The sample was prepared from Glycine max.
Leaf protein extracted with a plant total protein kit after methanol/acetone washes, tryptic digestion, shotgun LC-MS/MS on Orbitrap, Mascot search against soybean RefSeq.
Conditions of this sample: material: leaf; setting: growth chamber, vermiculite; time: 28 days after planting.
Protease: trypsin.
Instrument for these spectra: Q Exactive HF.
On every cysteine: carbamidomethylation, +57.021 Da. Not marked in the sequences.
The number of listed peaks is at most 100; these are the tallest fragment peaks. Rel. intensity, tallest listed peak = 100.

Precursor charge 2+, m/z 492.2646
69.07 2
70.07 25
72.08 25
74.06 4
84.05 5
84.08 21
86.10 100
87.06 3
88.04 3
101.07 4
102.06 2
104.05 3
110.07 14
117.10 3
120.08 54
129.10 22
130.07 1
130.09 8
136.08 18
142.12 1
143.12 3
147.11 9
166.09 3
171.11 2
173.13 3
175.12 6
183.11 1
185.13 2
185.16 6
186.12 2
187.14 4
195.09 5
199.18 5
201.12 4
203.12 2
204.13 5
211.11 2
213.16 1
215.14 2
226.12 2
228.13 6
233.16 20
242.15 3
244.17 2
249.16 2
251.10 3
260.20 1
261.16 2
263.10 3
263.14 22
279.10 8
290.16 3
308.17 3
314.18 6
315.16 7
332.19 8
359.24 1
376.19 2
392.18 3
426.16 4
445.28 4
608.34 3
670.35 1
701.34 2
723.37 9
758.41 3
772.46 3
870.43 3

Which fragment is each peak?
147.11 [y1] | 204.13 [y2] | 332.19 [y3] | 445.28 [y4] | 608.34 [y5] | 723.37 [y6] | 870.43 [y7] | 261.16 [b2] | 376.19 [b3] | 129.10 [y1-H2O] | 130.09 [y1-NH3] | 186.12 [y2-H2O] | 314.18 [y3-H2O] | 315.16 [y3-NH3] | 233.16 [a2] | 242.15 [int(IQ)] | 251.10 [int(DY-CO)] | 263.10 [int(FD)] | 279.10 [int(DY)] | 392.18 [int(DYI)] | 84.05 [imm(Q-NH3)] | 84.08 [imm(K-NH3)] | 86.10 [imm(L/I)] | 88.04 [imm(D)] | 101.07 [imm(Q)] | 120.08 [imm(F)] | 136.08 [imm(Y)]

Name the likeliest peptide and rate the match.
LFDYIQGK - 99%

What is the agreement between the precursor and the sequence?
Error +2.3 ppm vs. calculated m/z 492.2635.